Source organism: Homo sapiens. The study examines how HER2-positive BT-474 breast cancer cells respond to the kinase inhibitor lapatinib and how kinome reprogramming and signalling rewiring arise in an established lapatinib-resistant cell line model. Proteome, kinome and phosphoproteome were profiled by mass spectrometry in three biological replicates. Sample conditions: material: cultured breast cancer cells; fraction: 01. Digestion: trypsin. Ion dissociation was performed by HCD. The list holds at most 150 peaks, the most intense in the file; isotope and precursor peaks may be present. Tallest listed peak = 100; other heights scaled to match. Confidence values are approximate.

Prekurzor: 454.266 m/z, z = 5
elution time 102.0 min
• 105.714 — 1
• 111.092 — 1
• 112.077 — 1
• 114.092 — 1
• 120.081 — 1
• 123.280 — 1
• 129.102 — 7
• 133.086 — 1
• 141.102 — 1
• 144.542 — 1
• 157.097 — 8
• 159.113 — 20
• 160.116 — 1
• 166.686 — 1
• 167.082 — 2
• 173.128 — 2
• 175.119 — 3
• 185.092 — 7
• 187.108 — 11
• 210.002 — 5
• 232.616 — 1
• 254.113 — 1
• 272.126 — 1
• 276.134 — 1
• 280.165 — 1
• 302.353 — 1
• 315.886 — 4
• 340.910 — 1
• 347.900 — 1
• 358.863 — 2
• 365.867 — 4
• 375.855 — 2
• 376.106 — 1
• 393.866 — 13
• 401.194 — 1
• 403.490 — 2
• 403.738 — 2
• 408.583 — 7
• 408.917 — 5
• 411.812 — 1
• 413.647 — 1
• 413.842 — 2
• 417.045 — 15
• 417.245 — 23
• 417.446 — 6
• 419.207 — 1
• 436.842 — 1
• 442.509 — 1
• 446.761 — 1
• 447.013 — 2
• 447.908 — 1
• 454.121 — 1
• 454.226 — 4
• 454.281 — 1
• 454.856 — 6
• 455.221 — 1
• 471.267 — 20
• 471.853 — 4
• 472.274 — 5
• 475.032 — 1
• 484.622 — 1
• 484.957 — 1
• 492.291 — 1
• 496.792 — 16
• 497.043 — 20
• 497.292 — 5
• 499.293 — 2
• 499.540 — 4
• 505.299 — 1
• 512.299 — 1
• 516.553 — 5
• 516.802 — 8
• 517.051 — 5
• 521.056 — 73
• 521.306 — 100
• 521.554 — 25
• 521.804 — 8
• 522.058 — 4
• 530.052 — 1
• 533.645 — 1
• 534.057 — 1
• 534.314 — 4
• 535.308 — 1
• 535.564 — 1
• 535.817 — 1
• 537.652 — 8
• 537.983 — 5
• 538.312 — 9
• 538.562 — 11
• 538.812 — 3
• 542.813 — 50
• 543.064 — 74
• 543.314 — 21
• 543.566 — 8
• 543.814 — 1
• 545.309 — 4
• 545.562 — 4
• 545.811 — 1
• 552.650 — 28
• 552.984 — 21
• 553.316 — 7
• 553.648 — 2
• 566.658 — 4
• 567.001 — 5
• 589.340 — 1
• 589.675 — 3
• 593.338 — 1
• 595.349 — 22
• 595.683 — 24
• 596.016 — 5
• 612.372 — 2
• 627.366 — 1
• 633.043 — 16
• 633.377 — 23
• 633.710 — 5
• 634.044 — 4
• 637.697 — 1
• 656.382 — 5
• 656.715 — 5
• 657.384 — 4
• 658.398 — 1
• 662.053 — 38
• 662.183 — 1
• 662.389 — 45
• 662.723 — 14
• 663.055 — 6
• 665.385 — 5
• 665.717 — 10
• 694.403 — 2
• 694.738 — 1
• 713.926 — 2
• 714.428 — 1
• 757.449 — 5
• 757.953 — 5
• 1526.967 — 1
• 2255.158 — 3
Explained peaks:
175.12: y1
471.27: y4
408.58: y10^3
484.62: y12^3
533.65: y13^3
552.65: y14^3
595.35: y15^3
633.04: y16^3
662.05: y17^3
694.40: y18^3
417.05: y18^5
187.11: b2
612.37: b6
713.93: b13^2
159.11: a2
254.11: SPS-H2O internal
272.13: SPS internal
120.08: imm. F
160.12: a2 isotope
408.92: y10^3 isotope
417.25: y18^5 isotope
417.45: y18^5 2nd isotope
472.27: y4 isotope
484.96: y12^3 isotope
552.98: y14^3 isotope
553.32: y14^3 2nd isotope
553.65: y14^3 3rd isotope
595.68: y15^3 isotope
596.02: y15^3 2nd isotope
633.38: y16^3 isotope
633.71: y16^3 2nd isotope
634.04: y16^3 3rd isotope
662.39: y17^3 isotope
662.72: y17^3 2nd isotope
663.06: y17^3 3rd isotope
694.74: y18^3 isotope
714.43: b13^2 isotope
Sequences that fit:
1. VSPSLKGFLDRLLVRDPAQR (99%)
Modifications: none
Share of listed intensity explained: 38%
Backbone bonds with an ion: 11 of 19
Species: Homo sapiens
Order not shown by the fragments: V1-S2, L9-D10, R11-L13, V14-D16, P17-Q19